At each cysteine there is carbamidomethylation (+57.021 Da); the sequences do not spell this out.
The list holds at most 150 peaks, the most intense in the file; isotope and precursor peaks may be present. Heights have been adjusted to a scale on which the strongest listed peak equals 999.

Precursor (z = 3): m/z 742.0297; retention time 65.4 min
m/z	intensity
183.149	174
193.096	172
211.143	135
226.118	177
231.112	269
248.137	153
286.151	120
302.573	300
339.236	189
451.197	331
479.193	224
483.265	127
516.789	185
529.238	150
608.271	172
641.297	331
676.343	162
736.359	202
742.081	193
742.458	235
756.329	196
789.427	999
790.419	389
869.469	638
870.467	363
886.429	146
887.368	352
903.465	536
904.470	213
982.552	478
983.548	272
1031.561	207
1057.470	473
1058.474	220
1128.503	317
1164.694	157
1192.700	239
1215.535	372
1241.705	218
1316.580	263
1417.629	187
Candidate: QFGYVVLTTSAGIMDHEEAR - probable
Molecular formula: C97H150N26O32S; Error: +1.9 ppm; Share of listed intensity explained: 41%; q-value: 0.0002; Protein match: 40S ribosomal protein S22 (ASPBRDRAFT_72679, A0A1L9URM4); Location: 98-117; Measured neutral mass: 2223.067 Da; Residues whose order the peaks leave open: Q1-L7, G12-I13, H16-R20
Matched peaks: [(248.137, "a2"), (479.193, "b4-17"), (529.238, "y9^2"), (608.271, "y11^2"), (641.297, "y5"), (676.343, "b6-18"), (756.329, "y6"), (789.427, "b7-18"), (887.368, "y7"), (1057.470, "y9"), (1058.474, "y9+i"), (1128.503, "y10"), (1215.535, "y11"), (1316.580, "y12"), (1417.629, "y13")]

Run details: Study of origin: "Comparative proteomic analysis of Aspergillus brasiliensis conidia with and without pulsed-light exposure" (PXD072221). Biological source: Aspergillus brasiliensis CBS 101740. Conditions of this sample: strain: CBS 101740; material: conidia; treatment: pulsed light; dose: 1.24 J/cm2. Proteolytic enzyme: trypsin. Spectra were acquired on Q Exactive HF.